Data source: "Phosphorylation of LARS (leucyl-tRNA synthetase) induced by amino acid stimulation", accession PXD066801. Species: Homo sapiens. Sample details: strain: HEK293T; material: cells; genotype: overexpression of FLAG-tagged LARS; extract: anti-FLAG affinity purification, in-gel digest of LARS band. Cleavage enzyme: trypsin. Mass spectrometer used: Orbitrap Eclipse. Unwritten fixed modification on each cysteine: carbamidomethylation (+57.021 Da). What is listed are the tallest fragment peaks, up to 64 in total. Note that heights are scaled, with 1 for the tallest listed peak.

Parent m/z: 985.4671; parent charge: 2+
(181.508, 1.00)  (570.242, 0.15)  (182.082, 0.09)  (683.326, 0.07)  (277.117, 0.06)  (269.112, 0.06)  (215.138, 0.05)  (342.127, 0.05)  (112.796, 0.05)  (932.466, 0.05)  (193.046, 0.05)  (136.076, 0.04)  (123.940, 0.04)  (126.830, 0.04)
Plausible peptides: {"FEVNISELPDEIDISSY": "90%"}
Formula: C88H132N18O33; Explained intensity: 16%; Bond coverage: 4 of 16; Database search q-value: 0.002; Protein: Spliceosome RNA helicase DDX39B (DDX39B, Q13838); Protein's organism: Homo sapiens; Observed mass: 1968.920 Da; Specificity: one end was not made by the enzyme; Residues whose order the peaks leave open: F1-E2, V3-L8, P9-S15
Annotated peaks: imm(Y) at 136.076; y1 at 182.082; y2 at 269.112; b2 at 277.117; b8 at 932.466